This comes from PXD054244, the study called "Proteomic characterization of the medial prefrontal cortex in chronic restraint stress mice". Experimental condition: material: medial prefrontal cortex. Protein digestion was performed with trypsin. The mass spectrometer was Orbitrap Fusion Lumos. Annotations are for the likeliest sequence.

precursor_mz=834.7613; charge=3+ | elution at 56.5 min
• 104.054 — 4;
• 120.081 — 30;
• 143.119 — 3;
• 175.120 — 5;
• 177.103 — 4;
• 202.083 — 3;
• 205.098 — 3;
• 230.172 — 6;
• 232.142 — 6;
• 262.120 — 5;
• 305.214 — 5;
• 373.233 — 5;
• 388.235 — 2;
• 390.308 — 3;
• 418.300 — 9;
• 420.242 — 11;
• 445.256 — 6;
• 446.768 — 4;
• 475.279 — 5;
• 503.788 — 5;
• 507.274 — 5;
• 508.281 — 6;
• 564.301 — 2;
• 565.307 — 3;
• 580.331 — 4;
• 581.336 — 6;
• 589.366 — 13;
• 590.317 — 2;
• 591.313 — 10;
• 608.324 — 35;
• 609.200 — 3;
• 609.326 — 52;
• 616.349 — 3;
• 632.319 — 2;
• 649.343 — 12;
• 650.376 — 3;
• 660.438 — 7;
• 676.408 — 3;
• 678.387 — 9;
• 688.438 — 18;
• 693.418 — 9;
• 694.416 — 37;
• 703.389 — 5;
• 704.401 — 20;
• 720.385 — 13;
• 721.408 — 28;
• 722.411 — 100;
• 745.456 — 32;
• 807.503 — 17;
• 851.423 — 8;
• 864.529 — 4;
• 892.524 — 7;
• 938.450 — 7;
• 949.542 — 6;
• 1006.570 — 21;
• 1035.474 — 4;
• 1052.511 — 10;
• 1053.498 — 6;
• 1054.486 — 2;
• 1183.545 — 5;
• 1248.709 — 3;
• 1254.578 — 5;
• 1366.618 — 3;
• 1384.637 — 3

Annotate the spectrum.
y1 (175.120), y2 (232.142), y4 (388.235), y5 (445.256), y7 (649.343), y8 (720.385), y9 (851.423), y10 (938.450), y11 (1052.511), y12 (1183.545), y13 (1254.578), b1 (418.300), b4 (589.366), b5 (688.438), b6 (745.456), b7 (892.524), b8 (949.542), b9 (1006.570), b11 (1248.709), y7-NH3 (632.319), y11-NH3 (1035.474), y14-NH3 (1366.618), a1 (390.308), a5 (660.438), a7 (864.529), internal-GFG (262.120), Imm-M (104.054), Imm-F (120.081), cleaved tag (305.214)

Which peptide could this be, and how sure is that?
(tmtpro)-IGGGVGFGGLEAMNSMAGFGGVGR - confident, 99%

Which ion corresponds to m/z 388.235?
m/z 388.235 corresponds to y4, i.e. the last 4 residues (GVGR), charge 1+.

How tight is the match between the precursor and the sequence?
Against the calculated m/z of 834.7566, the error is +5.6 ppm.